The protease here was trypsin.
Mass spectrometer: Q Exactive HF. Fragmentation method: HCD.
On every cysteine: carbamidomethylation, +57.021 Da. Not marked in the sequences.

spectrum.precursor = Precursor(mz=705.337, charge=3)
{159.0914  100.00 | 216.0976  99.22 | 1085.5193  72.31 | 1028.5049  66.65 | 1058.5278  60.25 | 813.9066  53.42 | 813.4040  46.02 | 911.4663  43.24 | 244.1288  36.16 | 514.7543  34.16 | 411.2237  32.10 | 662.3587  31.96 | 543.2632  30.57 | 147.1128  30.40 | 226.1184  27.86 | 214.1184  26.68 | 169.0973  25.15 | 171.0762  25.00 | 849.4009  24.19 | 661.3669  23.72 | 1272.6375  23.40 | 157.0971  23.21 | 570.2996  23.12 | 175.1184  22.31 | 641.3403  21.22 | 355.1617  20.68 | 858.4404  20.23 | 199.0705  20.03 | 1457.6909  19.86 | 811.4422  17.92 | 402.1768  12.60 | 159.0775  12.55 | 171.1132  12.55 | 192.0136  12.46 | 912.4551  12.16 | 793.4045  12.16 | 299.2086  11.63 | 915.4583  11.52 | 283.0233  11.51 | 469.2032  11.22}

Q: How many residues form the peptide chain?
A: Length: 18 residues.

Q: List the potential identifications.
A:
* TNWSPAGENVFSYHITYK: confident

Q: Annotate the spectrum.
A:
y1: 147.1128
imm(W): 159.0914
int PA: 169.0973
b2-17: 199.0705
int NV: 214.1184
b2: 216.0976
int PAG: 226.1184
int PAGE: 355.1617
b3: 402.1768
y3: 411.2237
int PAGEN: 469.2032
y9-18^2: 570.2996
y5: 661.3669
y14^2: 813.4040
y14^2 isotope: 813.9066
y7: 911.4663
y8: 1058.5278

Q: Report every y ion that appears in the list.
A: y1, y3, y5, y7, y8 and y14.

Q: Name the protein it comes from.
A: Collagen alpha-1(XII) chain (COL12A1, Q99715), residues 650 to 667.

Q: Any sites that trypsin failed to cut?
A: None present.

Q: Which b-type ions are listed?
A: b2 and b3.